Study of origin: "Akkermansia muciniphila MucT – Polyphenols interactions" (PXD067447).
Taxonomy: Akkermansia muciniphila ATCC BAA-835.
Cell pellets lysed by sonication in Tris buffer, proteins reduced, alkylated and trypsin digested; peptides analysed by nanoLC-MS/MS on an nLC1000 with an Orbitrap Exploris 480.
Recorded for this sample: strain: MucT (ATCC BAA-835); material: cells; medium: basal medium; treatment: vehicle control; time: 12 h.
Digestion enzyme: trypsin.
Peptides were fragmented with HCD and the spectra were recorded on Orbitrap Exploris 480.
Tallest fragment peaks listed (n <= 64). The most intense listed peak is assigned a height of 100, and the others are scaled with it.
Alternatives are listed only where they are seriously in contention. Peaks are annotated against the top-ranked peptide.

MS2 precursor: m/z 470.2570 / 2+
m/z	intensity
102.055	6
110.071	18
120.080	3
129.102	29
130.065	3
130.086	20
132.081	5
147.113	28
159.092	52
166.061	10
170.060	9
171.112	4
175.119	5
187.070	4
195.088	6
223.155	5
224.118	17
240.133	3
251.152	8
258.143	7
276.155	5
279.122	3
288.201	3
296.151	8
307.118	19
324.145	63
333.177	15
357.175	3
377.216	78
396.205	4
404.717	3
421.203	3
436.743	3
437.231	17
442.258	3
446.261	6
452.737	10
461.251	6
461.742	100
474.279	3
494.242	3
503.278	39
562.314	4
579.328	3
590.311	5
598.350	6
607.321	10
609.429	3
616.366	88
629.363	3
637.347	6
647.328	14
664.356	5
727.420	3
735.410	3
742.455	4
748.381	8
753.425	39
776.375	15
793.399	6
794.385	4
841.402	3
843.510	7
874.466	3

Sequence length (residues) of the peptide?
The peptide is 8 residues long.

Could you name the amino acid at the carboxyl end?
The residue is lysine (K).

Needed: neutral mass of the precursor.
First m/z − 1.00728, then × 2: 938.499 Da.

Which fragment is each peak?
102.055 is Imm-E, 110.071 is Imm-H, 129.102 is y1-H2O, 130.086 is y1-NH3, 147.113 is y1, 159.092 is Imm-W, 171.112 is int(LG), 187.070 is int(GE), 223.155 is int(HL-CO), 251.152 is int(HL), 258.143 is y2-H2O, 276.155 is y2, 296.151 is a2, 324.145 is b2, 333.177 is y3, 357.175 is int(GLGE), 377.216 is y7^2, 437.231 is b3, 446.261 is y4, 461.251 is p-H2O^2, 461.742 is p-NH3^2, 503.278 is y5, 598.350 is y6-H2O, 616.366 is y6, 664.356 is b6, 735.410 is y7-H2O, 753.425 is y7, 793.399 is b7

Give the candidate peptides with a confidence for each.
WHLGLGEK - 99%

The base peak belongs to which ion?
Ion: p-NH3^2. m/z: 461.742. Corresponds to the whole peptide after loss of ammonia.

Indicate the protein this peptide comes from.
Sulfatase (Amuc_0121, B2ULS2), residues 132 to 139.

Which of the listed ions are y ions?
y1, y2, y3, y4, y5, y6 and y7.

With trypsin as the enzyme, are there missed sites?
Zero.